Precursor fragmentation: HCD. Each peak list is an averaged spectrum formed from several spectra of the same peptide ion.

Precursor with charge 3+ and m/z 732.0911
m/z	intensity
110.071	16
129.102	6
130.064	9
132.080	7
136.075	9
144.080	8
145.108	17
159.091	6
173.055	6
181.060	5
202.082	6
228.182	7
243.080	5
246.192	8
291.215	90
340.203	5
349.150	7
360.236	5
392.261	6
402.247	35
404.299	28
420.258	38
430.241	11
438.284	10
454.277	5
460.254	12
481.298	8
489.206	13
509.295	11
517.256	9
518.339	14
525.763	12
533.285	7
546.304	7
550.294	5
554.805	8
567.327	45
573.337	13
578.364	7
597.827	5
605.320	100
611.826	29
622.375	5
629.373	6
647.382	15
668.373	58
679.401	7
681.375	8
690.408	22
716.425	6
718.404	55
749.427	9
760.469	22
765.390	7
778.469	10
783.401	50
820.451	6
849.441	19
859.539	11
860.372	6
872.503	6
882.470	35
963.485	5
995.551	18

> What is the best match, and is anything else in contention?
[+144.1021]-NLHLGVWSGNIVLENLK[+144.1021]
Match confidence: 0.99

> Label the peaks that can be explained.
- 110.071: immonium H
- 145.108: cleaved tag
- 159.091: immonium W
- 291.215: y1
- 340.203: b5^2
- 404.299: y2
- 481.298: a3
- 509.295: b3
- 518.339: y3
- 554.805: b9^2
- 611.826: b10^2
- 622.375: b4
- 629.373: y4-18
- 647.382: y4
- 668.373: b11^2
- 679.401: b5
- 749.427: y12-18^2
- 760.469: y5
- 778.469: b6
- 859.539: y6

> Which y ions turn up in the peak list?
y1, y2, y3, y4, y5 and y6.